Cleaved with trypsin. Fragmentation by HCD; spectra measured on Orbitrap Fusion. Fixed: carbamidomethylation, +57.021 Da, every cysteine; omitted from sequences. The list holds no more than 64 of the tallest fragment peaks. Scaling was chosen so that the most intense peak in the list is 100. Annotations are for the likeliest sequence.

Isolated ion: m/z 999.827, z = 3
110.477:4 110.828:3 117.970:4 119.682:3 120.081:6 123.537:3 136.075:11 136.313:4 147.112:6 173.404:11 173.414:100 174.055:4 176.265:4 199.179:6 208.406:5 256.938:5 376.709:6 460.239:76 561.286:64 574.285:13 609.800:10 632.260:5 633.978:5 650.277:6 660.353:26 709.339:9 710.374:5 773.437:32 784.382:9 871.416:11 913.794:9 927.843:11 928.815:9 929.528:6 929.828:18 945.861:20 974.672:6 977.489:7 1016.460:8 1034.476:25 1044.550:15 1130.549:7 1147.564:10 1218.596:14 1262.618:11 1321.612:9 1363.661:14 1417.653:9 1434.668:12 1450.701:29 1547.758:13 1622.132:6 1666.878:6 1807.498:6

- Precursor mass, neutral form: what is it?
  2996.459 Da, found by subtracting 1.00728 from the m/z and multiplying the difference by 3.

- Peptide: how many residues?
  The peptide is 28 residues long.

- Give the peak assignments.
  147.11 is y1 | 460.24 is y4 | 561.29 is y5 | 660.35 is y6 | 773.44 is y7 | 929.53 is y9 | 1044.55 is y10 | 1262.62 is y11 | 1363.66 is y12 | 1450.70 is y13 | 784.38 is b8 | 871.42 is b9 | 1034.48 is b10 | 1147.56 is b11 | 1218.60 is b12 | 1434.67 is b14 | 1547.76 is b15 | 1016.46 is b10-H2O | 1417.65 is b14-NH3 | 199.18 is a2 | 136.08 is imm(Y)

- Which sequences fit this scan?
  1) ILGQEGDASYLASEISTW[+31.9898]DGVIVTPSEK	90%

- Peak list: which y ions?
  y1, y4, y5, y6, y7, y9, y10, y11, y12 and y13.

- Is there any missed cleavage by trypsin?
  No missed sites.

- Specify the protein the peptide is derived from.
  Interleukin enhancer-binding factor 2 (ILF2, Q12905), residues 329 to 356.

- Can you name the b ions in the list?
  b8, b9, b10, b11, b12, b14 and b15.